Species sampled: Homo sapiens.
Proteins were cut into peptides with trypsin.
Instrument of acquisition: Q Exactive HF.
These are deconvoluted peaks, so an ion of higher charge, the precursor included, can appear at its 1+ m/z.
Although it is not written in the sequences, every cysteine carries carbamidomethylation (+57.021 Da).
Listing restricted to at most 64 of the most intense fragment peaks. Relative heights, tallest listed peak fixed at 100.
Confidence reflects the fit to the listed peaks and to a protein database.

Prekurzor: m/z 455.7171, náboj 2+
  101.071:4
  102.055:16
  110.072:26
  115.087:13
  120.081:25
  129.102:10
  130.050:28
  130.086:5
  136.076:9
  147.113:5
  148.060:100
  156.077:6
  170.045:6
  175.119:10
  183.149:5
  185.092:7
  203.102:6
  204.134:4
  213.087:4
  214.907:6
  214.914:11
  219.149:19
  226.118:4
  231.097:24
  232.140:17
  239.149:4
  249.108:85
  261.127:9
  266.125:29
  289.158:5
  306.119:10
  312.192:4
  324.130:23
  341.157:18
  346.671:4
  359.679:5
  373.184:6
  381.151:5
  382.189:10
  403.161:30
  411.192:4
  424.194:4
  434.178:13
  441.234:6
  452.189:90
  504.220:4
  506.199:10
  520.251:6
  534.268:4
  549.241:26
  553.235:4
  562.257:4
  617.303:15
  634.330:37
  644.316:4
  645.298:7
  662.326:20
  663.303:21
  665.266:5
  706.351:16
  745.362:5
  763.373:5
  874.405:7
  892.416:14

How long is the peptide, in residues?
Residue count: 8.

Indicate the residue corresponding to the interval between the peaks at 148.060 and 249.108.
Spacing 101.048 -> threonine (T), residue mass 101.048.

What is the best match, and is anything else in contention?
1) ADHQPLTE | 0.98

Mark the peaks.
ion	m/z
y1	148.060
y2	249.108
b3	324.130
b4	452.189
b5	549.241
b6	662.326
b7	763.373
b7++	382.189
y1-H2O	130.050
y2-H2O	231.097
y4-H2O	441.234
y6-H2O	706.351
y7-H2O++	411.192
b3-H2O	306.119
b4-H2O	434.178
b6-H2O	644.316
b6-NH3	645.298
b7-H2O	745.362
b7-H2O++	373.184
a4	424.194
a6	634.330
internal-QP	226.118
internal-HQ	266.125
internal-PLT	312.192
internal-DHQ	381.151
immonium Q	101.071
immonium E	102.055
immonium H	110.072

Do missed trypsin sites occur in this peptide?
Zero.

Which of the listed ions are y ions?
y1 and y2.

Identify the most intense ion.
The peak at m/z 148.060 belongs to y1, i.e. the last residue (E), charge 1+.

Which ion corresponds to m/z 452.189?
It is b4 at m/z 452.189: the first 4 residues (ADHQ), charge 1+.